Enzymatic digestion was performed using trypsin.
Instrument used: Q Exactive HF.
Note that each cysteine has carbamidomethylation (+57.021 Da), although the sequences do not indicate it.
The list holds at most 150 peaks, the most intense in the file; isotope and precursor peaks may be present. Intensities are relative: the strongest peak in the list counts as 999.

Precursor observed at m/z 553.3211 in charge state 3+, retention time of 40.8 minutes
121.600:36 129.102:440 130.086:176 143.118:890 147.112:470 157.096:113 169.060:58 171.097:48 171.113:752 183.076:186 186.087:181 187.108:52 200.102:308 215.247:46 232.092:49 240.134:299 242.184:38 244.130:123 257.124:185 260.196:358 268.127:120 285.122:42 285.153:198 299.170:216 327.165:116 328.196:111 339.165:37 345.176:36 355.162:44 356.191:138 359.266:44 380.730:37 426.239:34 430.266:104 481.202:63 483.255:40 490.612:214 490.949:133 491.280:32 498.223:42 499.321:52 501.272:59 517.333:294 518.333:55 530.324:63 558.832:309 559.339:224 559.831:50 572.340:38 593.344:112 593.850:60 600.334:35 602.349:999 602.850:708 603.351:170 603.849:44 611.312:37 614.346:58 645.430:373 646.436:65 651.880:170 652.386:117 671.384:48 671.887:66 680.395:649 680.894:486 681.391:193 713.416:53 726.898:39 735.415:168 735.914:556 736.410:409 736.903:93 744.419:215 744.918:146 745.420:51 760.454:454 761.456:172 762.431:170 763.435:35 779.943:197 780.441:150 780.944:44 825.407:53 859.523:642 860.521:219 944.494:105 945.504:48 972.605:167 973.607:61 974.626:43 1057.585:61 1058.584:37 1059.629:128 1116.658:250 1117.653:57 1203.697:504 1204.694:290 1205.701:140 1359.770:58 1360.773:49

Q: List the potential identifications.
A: VAQGVSGSIVDKGTVLK 0.99

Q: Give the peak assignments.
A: 129.10 (y1-H2O), 130.09 (y1-NH3), 143.12 (a2), 147.11 (y1), 157.10 (internal GV), 171.11 (b2), 186.09 (internal QG), 187.11 (internal VS), 200.10 (internal AQ), 232.09 (internal SGS), 242.18 (y2-H2O), 244.13 (internal DK), 257.12 (internal AQG), 260.20 (y2), 285.15 (internal QGV), 299.17 (b3), 328.20 (a4), 339.17 (b4-NH3), 345.18 (internal SGSI), 356.19 (b4), 359.27 (y3), 380.73 (y7(2+)), 430.27 (y8(2+)), 499.32 (y5-H2O), 517.33 (y5), 518.33 (y5 M+1), 530.32 (y10(2+)), 558.83 (y11(2+)), 559.34 (y11(2+) M+1), 593.34 (y12-H2O(2+)), 593.85 (y12-H2O(2+) M+1), 602.35 (y12(2+)), 602.85 (y12(2+) M+1), 603.35 (y12(2+) M+2), 603.85 (y12(2+) M+3), 645.43 (y6), 646.44 (y6 M+1), 651.88 (y13(2+)), 652.39 (y13(2+) M+1), 671.38 (y14-H2O(2+)), 671.89 (y14-NH3(2+)), 680.40 (y14(2+)), 680.89 (y14(2+) M+1), 681.39 (y14(2+) M+2), 735.42 (y15-H2O(2+)), 735.91 (y15-NH3(2+)), 736.41 (y15-NH3(2+) M+1), 744.42 (y15(2+)), 744.92 (y15(2+) M+1), 745.42 (y15(2+) M+2), 760.45 (y7), 761.46 (y7 M+1), 779.94 (y16(2+)), 780.44 (y16(2+) M+1), 780.94 (y16(2+) M+2), 859.52 (y8), 860.52 (y8 M+1), 972.61 (y9), 973.61 (y9 M+1), 1059.63 (y10), 1116.66 (y11), 1117.65 (y11 M+1), 1203.70 (y12), 1204.69 (y12 M+1), 1205.70 (y12 M+2), 1359.77 (y14), 1360.77 (y14 M+1)

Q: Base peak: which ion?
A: m/z 602.349, ion y12(2+), the last 12 residues (SGSIVDKGTVLK), charge 2+.

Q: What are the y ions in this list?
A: y1, y2, y3, y5, y6, y7, y8, y9, y10, y11, y12, y13, y14, y15 and y16.

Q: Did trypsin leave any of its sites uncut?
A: Yes: after K12 (1 in all).

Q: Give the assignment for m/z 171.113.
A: Ion b2 is the peak at m/z 171.113: the first 2 residues (VA), charge 1+.